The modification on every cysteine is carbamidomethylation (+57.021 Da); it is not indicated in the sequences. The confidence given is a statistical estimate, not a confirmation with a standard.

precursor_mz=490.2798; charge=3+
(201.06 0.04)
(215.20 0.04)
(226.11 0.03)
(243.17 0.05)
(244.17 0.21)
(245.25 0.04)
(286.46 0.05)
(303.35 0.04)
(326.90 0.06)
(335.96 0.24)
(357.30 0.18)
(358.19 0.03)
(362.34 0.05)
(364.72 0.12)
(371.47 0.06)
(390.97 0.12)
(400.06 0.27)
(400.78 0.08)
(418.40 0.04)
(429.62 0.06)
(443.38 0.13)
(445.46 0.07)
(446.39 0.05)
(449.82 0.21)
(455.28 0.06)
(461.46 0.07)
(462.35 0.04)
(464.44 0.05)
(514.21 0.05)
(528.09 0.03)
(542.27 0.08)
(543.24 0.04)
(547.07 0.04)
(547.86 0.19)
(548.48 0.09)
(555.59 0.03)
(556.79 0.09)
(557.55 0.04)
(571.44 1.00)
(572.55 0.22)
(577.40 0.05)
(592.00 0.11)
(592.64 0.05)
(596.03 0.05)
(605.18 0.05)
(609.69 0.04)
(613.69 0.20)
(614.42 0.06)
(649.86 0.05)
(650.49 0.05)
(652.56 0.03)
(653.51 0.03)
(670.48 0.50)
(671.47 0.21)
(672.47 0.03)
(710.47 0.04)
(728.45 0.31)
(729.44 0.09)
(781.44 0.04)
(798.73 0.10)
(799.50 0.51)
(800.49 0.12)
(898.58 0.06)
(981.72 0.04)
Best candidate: LEEVAEGAVTILPK 99%
Formula: C66H113N15O22
Matched intensity: 70%
Backbone bonds with an ion: 8 of 13
Measured neutral mass: 1467.818 Da
Residues the ladder does not order: L1-E2, E3-A5, T10-I11, P13-K14
Annotation: 244.17 is y2 | 357.30 is y3 | 571.44 is y5 | 670.48 is y6 | 335.96 is y6++ | 371.47 is y7++ | 798.73 is y8 | 400.06 is y8++ | 464.44 is y9++ | 243.17 is b2 | 542.27 is b5 | 728.45 is b7 | 364.72 is b7++ | 799.50 is b8 | 898.58 is b9 | 449.82 is b9++ | 556.79 is b11++ | 652.56 is y6-H2O | 547.86 is b11-H2O++ | 215.20 is a2 | 443.38 is a4 | 613.69 is b12++ or y12++ | 358.19 is y3 iso1 | 572.55 is y5 iso1 | 729.44 is b7 iso1 | 800.49 is b8 iso1

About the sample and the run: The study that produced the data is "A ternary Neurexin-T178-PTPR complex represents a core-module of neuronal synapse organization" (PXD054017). The study covers Mus musculus and Rattus norvegicus. Recorded for this sample: material: brain membrane fraction; treatment: affinity purification with anti-GRM4; method: Orbitrap Elite, CID top10. The protein sample was treated with trypsin for digestion. Which fragmentation method? CID. Fragment tolerance: 0.5 m/z.